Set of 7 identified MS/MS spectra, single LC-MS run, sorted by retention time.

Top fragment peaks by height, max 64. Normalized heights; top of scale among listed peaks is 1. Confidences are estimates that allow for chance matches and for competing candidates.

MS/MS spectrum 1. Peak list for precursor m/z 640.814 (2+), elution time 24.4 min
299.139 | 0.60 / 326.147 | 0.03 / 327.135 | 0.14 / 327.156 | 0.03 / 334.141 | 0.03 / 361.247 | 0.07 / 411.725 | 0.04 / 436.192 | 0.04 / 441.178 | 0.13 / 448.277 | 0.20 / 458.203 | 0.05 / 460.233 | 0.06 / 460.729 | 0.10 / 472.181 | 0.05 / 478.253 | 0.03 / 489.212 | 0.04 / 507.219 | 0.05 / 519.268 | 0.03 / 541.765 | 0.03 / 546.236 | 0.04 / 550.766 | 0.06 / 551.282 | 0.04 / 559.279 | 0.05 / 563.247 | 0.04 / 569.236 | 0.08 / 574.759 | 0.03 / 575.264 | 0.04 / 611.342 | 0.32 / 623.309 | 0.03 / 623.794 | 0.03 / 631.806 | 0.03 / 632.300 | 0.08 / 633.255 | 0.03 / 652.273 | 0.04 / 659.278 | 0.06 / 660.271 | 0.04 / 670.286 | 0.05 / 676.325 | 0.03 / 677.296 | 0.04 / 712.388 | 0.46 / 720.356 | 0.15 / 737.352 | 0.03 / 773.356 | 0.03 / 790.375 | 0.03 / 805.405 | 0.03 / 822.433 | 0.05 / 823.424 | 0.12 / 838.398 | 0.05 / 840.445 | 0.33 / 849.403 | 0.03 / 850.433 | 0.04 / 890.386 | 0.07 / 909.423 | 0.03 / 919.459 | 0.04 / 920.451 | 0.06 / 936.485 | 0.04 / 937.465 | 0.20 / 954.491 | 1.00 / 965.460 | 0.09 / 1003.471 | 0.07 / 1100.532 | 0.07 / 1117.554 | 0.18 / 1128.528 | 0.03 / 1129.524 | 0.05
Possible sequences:
1) YYNQSYTTIK	0.99
Explained intensity: 60%; Cleavages seen: 5 of 9
Fragment ions:
a_2: 299.14
b_2: 327.14
y_3: 361.25
y_7-H2O²⁺: 411.73
b_3: 441.18
y_9-NH3²⁺: 550.77
y_9²⁺: 559.28
b_4: 569.24
precursor-H2O²⁺: 631.81
precursor-NH3²⁺: 632.30
y_6: 712.39
y_7-H2O: 822.43
y_7-NH3: 823.42
y_7: 840.45
y_8-H2O: 936.49
y_8-NH3: 937.47
y_8: 954.49
y_9-NH3: 1100.53
y_9: 1117.55

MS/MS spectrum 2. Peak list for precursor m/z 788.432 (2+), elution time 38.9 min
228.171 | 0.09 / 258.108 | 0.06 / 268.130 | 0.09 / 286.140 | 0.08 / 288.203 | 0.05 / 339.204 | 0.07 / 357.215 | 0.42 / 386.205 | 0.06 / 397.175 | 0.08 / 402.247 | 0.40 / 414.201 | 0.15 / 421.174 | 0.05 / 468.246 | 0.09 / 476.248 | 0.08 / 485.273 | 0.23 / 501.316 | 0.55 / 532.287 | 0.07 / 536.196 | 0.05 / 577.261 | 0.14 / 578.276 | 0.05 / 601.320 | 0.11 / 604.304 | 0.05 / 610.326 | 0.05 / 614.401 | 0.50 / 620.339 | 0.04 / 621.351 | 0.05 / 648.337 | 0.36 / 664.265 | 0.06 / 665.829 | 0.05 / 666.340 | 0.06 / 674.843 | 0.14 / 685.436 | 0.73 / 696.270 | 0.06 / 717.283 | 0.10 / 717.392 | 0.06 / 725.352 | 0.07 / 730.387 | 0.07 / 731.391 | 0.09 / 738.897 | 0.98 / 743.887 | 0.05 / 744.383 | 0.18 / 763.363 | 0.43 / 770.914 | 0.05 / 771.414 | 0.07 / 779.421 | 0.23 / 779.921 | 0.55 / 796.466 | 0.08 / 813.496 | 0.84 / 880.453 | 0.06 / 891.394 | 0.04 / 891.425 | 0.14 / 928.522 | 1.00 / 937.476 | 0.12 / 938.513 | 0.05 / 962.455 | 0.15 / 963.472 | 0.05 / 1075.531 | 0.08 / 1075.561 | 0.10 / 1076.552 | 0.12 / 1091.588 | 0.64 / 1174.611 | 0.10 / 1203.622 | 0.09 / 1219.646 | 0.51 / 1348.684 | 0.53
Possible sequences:
1) VKEQYDQALVNLR	0.99
Explained intensity: 81%; Cleavages seen: 11 of 12
Fragment ions:
b_2: 228.17
EQ internal: 258.11
y_2: 288.20
b_3-H2O: 339.20
b_3: 357.22
KEQ internal: 386.21
y_3: 402.25
EQY internal: 421.17
b_4-NH3: 468.25
b_4: 485.27
y_4: 501.32
EQYD internal: 536.20
y_10-H2O²⁺: 601.32
y_10²⁺: 610.33
y_5: 614.40
a_5: 620.34
b_5: 648.34
y_11-NH3²⁺: 666.34
y_11²⁺: 674.84
y_6: 685.44
y_12-NH3²⁺: 730.39
y_12²⁺: 738.90
b_6: 763.36
precursor-H2O²⁺: 779.42
precursor-NH3²⁺: 779.92
y_7-NH3: 796.47
y_7: 813.50
b_7: 891.43
y_8: 928.52
b_8: 962.46
y_9: 1091.59
b_10: 1174.61
y_10: 1219.65
y_11: 1348.68

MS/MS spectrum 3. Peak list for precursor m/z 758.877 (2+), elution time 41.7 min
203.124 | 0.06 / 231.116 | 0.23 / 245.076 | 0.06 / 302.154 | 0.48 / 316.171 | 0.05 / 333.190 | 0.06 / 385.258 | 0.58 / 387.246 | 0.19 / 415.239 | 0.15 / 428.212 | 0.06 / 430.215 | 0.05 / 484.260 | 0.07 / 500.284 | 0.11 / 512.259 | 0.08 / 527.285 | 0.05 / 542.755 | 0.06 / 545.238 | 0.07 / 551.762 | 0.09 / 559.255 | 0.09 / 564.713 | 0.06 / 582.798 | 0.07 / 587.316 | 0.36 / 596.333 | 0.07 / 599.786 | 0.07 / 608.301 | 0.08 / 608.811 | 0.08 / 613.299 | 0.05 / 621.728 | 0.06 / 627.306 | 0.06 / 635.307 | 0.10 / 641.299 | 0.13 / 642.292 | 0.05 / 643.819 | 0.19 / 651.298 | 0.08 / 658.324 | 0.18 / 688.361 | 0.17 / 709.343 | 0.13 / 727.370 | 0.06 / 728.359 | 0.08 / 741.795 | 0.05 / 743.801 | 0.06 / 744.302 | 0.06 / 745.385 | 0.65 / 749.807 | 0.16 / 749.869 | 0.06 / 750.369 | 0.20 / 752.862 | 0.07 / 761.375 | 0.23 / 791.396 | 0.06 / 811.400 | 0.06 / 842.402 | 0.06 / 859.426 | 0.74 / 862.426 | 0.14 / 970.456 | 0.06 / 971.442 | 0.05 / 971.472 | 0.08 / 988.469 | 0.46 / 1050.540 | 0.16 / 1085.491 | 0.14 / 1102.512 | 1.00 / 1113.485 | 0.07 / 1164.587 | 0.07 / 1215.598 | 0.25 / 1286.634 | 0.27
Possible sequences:
1) VMAINENGTSDPLR	0.99
Explained intensity: 77%; Cleavages seen: 11 of 13
Fragment ions:
a_2: 203.12
b_2: 231.12
b_3: 302.15
MAI internal: 316.17
y_3: 385.26
a_4: 387.25
b_4: 415.24
AINE internal: 428.21
y_8²⁺: 430.22
y_4: 500.28
b_5-NH3: 512.26
y_10-H2O²⁺: 542.76
y_10²⁺: 551.76
y_5: 587.32
y_11-NH3²⁺: 599.79
y_11²⁺: 608.30
y_12-NH3²⁺: 635.31
b_6-NH3: 641.30
y_12²⁺: 643.82
b_6: 658.32
y_6: 688.36
y_13²⁺: 709.34
y_7-H2O: 727.37
y_7-NH3: 728.36
y_7: 745.39
precursor-H2O²⁺: 749.87
precursor-NH3²⁺: 750.37
y_8-NH3: 842.40
y_8: 859.43
y_9-H2O: 970.46
y_9-NH3: 971.44
y_9: 988.47
y_10-NH3: 1085.49
y_10: 1102.51
y_11: 1215.60
y_12: 1286.63

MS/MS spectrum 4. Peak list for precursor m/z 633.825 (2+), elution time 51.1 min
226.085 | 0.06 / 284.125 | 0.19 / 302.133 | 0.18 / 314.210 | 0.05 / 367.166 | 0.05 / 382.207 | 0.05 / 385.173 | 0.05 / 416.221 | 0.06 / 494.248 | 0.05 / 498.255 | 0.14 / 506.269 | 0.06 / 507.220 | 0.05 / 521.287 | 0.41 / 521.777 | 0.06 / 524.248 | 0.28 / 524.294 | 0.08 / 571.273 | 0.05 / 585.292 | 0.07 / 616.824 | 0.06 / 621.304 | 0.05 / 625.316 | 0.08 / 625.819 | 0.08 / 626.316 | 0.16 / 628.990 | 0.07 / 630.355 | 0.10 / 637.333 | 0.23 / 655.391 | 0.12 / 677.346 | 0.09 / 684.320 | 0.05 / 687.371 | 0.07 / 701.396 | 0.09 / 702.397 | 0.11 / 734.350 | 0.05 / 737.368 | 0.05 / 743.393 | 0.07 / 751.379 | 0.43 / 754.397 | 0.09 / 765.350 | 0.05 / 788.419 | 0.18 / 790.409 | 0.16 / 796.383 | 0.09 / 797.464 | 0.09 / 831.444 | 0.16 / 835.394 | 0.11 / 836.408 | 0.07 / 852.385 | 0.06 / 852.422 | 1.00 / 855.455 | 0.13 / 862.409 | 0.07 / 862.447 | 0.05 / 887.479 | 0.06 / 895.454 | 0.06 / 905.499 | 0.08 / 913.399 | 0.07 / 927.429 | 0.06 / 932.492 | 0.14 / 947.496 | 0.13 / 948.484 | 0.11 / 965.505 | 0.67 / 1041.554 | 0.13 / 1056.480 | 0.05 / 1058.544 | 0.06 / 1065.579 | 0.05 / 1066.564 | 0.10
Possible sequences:
1) DSVLTNLGYER	0.99
Explained intensity: 48%; Cleavages seen: 5 of 10
Fragment ions:
b_3-H2O: 284.13
b_3: 302.13
VLT internal: 314.21
b_5-H2O: 498.26
y_4-NH3: 507.22
y_4: 524.25
precursor-NH3²⁺: 625.32
precursor-NH3²⁺ M+1: 625.82
y_5: 637.33
y_6-NH3: 734.35
b_7: 743.39
y_6: 751.38
y_7-NH3: 835.39
y_7: 852.42
y_8-H2O: 947.50
y_8-NH3: 948.48
y_8: 965.51

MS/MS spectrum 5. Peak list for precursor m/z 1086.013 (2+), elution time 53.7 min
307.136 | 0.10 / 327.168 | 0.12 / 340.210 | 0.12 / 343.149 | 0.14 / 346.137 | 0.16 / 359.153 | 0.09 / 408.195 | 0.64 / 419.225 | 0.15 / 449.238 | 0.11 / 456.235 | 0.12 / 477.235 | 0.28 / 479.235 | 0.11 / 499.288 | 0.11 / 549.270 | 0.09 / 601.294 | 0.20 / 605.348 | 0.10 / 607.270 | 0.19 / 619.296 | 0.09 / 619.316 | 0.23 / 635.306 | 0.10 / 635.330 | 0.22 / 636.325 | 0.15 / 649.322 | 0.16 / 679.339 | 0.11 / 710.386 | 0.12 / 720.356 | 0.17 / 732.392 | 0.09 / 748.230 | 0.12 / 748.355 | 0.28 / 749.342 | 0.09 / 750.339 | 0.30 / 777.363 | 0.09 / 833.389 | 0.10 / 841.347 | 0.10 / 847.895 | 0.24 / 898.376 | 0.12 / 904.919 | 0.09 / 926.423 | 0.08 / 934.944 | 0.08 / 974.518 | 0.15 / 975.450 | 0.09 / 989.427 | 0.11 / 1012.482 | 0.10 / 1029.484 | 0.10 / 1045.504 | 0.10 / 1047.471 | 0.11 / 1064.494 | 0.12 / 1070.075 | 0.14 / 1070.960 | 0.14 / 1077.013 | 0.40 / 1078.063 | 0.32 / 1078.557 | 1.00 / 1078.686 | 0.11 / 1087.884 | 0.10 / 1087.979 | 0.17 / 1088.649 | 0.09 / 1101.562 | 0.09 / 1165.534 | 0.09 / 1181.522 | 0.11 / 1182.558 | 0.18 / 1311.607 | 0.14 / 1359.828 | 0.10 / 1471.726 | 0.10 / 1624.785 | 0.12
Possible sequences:
1) ESFIAAEIESTKDDQVTC[Carbamidomethyl]K	0.90
Explained intensity: 32%; Cleavages seen: 6 of 18
Fragment ions:
b_3-H2O: 346.14
y_3: 408.20
b_4: 477.24
b_6-H2O: 601.29
b_6: 619.32
y_5: 635.33
a_7: 720.36
b_7: 748.36
y_6: 750.34
y_15²⁺: 847.90
y_8-H2O: 975.45
y_18-H2O²⁺: 1012.48
precursor-H2O²⁺: 1077.01

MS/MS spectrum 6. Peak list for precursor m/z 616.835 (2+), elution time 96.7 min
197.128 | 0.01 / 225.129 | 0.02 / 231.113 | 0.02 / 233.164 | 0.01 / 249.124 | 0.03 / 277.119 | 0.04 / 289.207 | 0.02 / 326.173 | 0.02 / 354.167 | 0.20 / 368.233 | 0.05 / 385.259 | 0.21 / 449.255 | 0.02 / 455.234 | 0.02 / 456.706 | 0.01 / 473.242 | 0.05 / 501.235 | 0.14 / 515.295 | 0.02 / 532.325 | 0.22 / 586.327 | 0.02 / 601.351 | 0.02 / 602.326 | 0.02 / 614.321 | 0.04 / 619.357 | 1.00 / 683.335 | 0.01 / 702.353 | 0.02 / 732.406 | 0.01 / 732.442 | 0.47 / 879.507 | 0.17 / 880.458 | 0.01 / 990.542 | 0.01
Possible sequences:
1) [Gln->pyro-Glu]-QLEFISFPIR	0.99
Explained intensity: 94%; Cleavages seen: 5 of 9
Fragment ions:
a_2: 197.13
EF-CO internal: 249.12
EF internal: 277.12
a_3: 326.17
b_3: 354.17
y_3-NH3: 368.23
y_3: 385.26
a_4: 473.24
b_4: 501.24
y_4-NH3: 515.30
y_4: 532.33
a_5: 586.33
y_5-H2O: 601.35
y_5-NH3: 602.33
b_5: 614.32
y_5: 619.36
b_6-H2O: 683.34
y_6: 732.44
y_7: 879.51
y_8-H2O: 990.54

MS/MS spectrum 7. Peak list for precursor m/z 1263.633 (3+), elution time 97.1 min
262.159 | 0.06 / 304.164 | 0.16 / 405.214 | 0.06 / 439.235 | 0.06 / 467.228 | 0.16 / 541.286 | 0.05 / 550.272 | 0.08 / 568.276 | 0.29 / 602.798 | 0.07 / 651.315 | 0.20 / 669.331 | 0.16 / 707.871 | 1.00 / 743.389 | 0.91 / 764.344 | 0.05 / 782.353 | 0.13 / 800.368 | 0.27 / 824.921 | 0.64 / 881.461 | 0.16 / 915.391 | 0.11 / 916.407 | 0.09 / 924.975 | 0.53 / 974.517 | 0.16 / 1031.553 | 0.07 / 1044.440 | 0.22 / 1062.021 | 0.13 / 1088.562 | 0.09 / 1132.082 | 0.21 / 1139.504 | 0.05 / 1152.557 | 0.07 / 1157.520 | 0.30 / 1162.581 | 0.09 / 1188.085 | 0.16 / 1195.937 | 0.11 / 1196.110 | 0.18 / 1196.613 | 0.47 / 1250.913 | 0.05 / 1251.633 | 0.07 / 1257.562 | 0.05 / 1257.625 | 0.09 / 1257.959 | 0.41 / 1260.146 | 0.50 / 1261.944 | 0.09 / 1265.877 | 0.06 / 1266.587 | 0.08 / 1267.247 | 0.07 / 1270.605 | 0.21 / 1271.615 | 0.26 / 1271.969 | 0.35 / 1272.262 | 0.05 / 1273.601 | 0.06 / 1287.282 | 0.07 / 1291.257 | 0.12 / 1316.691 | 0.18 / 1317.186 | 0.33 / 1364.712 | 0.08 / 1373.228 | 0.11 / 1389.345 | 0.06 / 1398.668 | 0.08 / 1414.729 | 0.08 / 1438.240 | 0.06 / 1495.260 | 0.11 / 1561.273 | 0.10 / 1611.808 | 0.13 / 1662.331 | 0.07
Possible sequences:
1) GFVYTTMDELLQESDVVSLYAPLLESTYHIINK	0.90
Explained intensity: 46%; Cleavages seen: 10 of 32
Fragment ions:
b_3: 304.16
a_4: 439.24
b_4: 467.23
b_5-H2O: 550.27
b_5: 568.28
b_6-H2O: 651.32
b_6: 669.33
b_7-H2O: 782.35
b_7: 800.37
b_8: 915.39
b_9: 1044.44
b_10-H2O: 1139.50
b_10: 1157.52
y_30³⁺: 1162.58
y_21²⁺: 1196.11
y_21²⁺ M+1: 1196.61
y_22-NH3²⁺: 1251.63
precursor-H2O³⁺: 1257.63
precursor-NH3³⁺: 1257.96
y_22²⁺: 1260.15
b_11: 1270.61
b_11 M+1: 1271.62
y_23²⁺: 1316.69
y_23²⁺ M+1: 1317.19
y_24-NH3²⁺: 1364.71
y_24²⁺: 1373.23
b_12: 1398.67
y_26²⁺: 1495.26

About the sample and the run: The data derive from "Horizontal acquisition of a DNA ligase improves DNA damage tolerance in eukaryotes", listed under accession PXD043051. Taxonomy: Adineta vaga. Sample details: material: whole animal soluble protein extract. The protease used was trypsin. Mass spectrometer: timsTOF Pro.